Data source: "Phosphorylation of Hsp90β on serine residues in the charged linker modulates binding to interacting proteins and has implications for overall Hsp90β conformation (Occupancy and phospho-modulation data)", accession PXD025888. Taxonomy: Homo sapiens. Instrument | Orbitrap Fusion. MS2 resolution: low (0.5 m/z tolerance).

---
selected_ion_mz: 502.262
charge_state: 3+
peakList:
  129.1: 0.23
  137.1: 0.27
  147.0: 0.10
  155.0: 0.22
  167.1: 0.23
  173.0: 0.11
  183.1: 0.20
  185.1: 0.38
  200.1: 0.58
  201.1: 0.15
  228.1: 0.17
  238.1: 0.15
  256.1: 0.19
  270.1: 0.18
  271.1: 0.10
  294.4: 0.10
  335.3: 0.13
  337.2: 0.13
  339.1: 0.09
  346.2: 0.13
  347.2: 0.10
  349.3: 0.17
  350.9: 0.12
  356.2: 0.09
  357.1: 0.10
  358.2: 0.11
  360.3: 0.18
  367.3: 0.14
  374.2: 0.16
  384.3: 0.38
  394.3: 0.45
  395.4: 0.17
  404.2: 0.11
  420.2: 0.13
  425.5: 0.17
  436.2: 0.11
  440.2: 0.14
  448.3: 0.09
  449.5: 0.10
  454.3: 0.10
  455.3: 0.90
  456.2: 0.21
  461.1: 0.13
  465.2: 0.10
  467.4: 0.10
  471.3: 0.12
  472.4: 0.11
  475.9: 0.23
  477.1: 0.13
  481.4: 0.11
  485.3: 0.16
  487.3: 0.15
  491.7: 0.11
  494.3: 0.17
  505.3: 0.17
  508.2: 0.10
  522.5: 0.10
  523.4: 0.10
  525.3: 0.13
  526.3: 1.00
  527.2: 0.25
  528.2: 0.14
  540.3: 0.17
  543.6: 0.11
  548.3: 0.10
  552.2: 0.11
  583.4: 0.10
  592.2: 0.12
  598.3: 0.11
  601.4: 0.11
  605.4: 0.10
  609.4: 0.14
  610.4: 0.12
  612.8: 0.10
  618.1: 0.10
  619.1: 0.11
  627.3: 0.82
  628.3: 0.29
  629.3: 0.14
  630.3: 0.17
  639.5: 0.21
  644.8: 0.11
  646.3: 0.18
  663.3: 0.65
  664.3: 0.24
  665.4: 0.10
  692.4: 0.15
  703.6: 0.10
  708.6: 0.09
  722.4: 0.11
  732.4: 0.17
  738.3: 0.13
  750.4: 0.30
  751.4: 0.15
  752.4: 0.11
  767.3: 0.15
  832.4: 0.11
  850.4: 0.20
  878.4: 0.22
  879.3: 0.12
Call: NLR(+10)PGDSQTAAQAR(+10)
Certainty: firm, 99%
Next best: -
Molecular formula: C47[13C]12H101N15[15N]8O22
Protein: Immunity-related GTPase family Q protein (IRGQ, Q8WZA9)
Location: 115-128
Protein's organism: Homo sapiens
Assignments: y5 (526.3), y4 (455.3), y6 (627.3), b6 (663.3), a2 (200.1), b3 (394.3), y3 (384.3), y1 (185.1), b7 (750.4), y6 isotope (628.3), y5 isotope (527.2), b6 isotope (664.3), y1-H2O (167.1), b8 (878.4), y4 isotope (456.2), y12 2+ (639.5), y2 (256.1), b6-NH3 (646.3), b2 (228.1), b3 isotope (395.4), b7 isotope (751.4), b8 isotope (879.3), b5 (548.3)